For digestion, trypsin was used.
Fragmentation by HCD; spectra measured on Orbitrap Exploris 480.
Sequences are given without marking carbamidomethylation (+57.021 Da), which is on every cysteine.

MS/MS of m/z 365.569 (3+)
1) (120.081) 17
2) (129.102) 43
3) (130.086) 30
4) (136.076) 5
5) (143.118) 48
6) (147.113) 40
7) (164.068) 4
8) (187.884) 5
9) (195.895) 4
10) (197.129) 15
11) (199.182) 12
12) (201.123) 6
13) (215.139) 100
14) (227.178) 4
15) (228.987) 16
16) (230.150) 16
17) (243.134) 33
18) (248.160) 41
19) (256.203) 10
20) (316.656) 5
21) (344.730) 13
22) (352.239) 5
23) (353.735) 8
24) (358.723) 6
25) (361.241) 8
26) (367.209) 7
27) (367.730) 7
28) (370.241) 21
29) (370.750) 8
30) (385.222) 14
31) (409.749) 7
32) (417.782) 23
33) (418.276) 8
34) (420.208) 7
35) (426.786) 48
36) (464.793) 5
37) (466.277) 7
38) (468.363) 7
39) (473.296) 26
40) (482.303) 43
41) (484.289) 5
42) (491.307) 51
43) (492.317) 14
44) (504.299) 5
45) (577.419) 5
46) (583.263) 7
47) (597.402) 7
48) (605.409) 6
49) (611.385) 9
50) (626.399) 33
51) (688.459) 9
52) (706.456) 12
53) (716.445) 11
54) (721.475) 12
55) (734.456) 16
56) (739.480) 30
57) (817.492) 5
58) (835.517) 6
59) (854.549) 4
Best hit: LEILK(+14.02)VHTK, 90%
PTMs: methylation on K5 | Molecular formula: C51H91N13O13 | Monoisotopic mass: 1093.6859 Da | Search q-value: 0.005 | Order not shown by the fragments: none
Peak annotations: y1 (147.11) | y2 (248.16) | y3 (385.22) | y4 (484.29) | y5 (626.40) | y6 (739.48) | y6(2+) (370.24) | y7(2+) (426.79) | y8(2+) (491.31) | b2 (243.13) | y1-H2O (129.10) | y1-NH3 (130.09) | y2-H2O (230.15) | y3-H2O (367.21) | y4-H2O (466.28) | y6-H2O (721.48) | y6-H2O(2+) (361.24) | y7-H2O(2+) (417.78) | y7-NH3(2+) (418.28) | y8-H2O(2+) (482.30) | a2 (215.14) | LK(+14.02) internal (256.20)